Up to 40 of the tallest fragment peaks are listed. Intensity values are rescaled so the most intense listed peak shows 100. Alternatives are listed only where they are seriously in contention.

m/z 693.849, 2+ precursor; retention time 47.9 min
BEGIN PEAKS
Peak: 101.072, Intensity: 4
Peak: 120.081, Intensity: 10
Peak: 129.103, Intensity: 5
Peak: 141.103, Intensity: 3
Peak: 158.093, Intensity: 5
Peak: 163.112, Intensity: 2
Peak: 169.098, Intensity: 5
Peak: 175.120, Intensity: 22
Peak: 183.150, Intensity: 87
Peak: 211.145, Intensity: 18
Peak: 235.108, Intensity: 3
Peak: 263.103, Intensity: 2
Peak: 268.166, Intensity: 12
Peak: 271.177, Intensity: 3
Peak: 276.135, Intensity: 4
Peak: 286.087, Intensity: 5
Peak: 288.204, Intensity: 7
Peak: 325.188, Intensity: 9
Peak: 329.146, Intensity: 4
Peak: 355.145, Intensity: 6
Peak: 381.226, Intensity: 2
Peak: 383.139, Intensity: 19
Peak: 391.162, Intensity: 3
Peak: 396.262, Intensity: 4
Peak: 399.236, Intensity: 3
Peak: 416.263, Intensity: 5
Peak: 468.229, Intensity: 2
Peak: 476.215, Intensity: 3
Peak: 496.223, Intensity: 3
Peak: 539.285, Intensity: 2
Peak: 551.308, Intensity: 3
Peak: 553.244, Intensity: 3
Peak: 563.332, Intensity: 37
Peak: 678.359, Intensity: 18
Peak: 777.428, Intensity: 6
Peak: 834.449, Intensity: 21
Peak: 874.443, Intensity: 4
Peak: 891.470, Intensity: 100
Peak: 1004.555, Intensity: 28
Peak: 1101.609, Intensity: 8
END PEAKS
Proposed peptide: C[+39.9949]AAPLGGVDFQLR
P(correct): 70%
Runners-up: something else (confidence 30%)
Neutral mass: 1385.683 Da
Peak labels:
mz,ion
101.07,imm Q
120.08,imm F
141.10,int. AP-CO
158.09,y1-NH3
169.10,int. AP
175.12,y1
183.15,int. PL-CO
211.15,int. PL
235.11,int. DF-CO
263.10,int. DF
268.17,int. PLG
271.18,y2-NH3
276.14,int. FQ
286.09,b3
288.20,y2
325.19,int. PLGG
329.15,int. GGVD
355.15,a4
383.14,b4
391.16,int. DFQ
399.24,y3-NH3
416.26,y3
468.23,a5
496.22,b5
539.29,int. PLGGVD
551.31,y10^2+
553.24,b6
563.33,y4
678.36,y5
777.43,y6
834.45,y7
874.44,y8-NH3
891.47,y8
1004.56,y9
1101.61,y10

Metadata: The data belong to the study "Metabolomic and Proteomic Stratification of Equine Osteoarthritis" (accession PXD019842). Taxon: Equus caballus. Conditions of this sample: material: synovial fluid; extract: native (no depletion). Proteins were digested with trypsin. The mass spectrometer used for acquisition was Q Exactive.